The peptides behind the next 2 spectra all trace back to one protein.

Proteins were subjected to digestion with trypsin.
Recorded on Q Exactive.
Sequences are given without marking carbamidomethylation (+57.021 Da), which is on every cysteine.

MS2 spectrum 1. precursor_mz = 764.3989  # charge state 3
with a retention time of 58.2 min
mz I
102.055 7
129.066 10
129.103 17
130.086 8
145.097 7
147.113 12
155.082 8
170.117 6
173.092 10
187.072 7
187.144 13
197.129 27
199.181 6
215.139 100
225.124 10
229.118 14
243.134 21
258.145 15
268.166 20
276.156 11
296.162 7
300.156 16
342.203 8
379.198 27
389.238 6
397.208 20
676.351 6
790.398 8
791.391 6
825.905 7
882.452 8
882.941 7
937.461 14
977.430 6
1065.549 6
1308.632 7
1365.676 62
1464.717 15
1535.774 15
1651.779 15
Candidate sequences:
  EIATLLDAVGGADKFNTGEIEK: high, 99%
Annotation: {"a2": 215.139, "y13": 1365.676, "b2": 243.134, "b4-18": 397.208, "y1-18": 129.103, "internal LDA": 300.156, "y2-18": 258.145, "y14": 1464.717, "y15": 1535.774, "internal LD": 229.118, "y8": 937.461, "y1": 147.113, "y2": 276.156, "b2-18": 225.124, "internal GA": 129.066, "internal AT": 173.092, "internal AT-18": 155.082, "y17^2": 882.452, "y7": 790.398, "y1-17": 130.086, "internal LLD": 342.203, "b3-18": 296.162, "y16^2": 825.905, "y12": 1308.632, "a1": 102.055, "internal AT-28": 145.097, "internal DA": 187.072, "y9": 1065.549, "y3": 389.238, "y6": 676.351}

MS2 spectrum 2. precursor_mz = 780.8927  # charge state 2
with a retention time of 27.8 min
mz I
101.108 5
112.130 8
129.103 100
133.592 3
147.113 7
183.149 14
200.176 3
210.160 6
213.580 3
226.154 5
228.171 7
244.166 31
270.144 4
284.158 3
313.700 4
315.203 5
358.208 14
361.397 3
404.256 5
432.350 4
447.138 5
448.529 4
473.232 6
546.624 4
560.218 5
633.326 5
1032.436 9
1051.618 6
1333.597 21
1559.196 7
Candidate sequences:
  KVSTITDDDIDNPK: high, 99%
Annotation: {"y1-18": 129.103, "y2": 244.166, "y12": 1333.597, "y3": 358.208, "y9": 1032.436, "y1": 147.113, "b2": 228.171, "y4": 473.232, "b2-18": 210.160, "b3": 315.203, "a1": 101.108, "y2-18": 226.154, "internal TDDD": 447.138, "a2": 200.176}

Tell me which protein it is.
Filament protein A (cfpA, S6A2D1, Treponema pedis).

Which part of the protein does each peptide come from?
EIATLLDAVGGADKFNTGEIEK (31-52), KVSTITDDDIDNPK (185-198).

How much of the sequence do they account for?
Of 593 residues, they cover 36 (6%).